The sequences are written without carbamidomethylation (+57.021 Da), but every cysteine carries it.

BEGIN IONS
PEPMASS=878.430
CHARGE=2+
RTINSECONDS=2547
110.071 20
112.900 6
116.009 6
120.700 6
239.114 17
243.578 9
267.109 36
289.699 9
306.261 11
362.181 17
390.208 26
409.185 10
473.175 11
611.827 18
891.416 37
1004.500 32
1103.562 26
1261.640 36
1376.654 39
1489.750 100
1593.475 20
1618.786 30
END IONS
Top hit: HELDSAVIGEVTDTNR (confidence 0.99)
Modifications: none; Share of listed intensity explained: 80%; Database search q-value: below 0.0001; From protein: Phosphoribosylformylglycinamidine synthase subunit PurL (purL, P65900); Protein's organism: Staphylococcus aureus; Measured neutral mass: 1754.845 Da; Order not shown by the fragments: S5-A6, G9-D13, T14-R16
Fragment assignments: imm(H) (110.071), a(2) (239.114), b(2) (267.109), b(3)-H2O (362.181), y(3) (390.208), y(8) (891.416), y(9) (1004.500), y(10) (1103.562), y(12) (1261.640), y(13) (1376.654), y(14) (1489.750), y(15) (1618.786)

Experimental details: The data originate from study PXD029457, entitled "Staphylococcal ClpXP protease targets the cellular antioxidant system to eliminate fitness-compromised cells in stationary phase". Organism(s): Staphylococcus aureus. 100 µg protein reduced (DTT), alkylated (iodoacetamide), trypsin digested, C18 cleaned; 500 ng on 50 cm PepMap C18 nanoLC, 155 min gradient; Orbitrap Fusion Lumos DDA, HCD, MS1 120k, MS2 30k. The digestion used trypsin. The mass spectrometer used for acquisition was Orbitrap Fusion Lumos.